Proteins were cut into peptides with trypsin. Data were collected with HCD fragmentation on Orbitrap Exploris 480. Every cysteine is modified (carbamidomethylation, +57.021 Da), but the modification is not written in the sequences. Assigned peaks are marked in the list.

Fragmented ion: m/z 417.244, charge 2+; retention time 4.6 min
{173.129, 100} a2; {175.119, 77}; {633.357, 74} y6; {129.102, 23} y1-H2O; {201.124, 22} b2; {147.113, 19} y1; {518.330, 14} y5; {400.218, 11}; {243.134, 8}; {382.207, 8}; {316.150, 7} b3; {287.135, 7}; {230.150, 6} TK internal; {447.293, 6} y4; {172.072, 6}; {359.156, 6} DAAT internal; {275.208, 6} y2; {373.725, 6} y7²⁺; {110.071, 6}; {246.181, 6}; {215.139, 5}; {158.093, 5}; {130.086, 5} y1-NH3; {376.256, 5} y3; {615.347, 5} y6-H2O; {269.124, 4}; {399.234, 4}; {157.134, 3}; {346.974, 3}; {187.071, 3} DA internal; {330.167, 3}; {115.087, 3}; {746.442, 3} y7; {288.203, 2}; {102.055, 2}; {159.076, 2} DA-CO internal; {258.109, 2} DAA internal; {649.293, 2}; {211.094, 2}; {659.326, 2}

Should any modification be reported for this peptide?
Nope.

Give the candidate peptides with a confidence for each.
SLDAATKK (confidence 0.90)

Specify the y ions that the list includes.
y1, y2, y3, y4, y5, y6 and y7.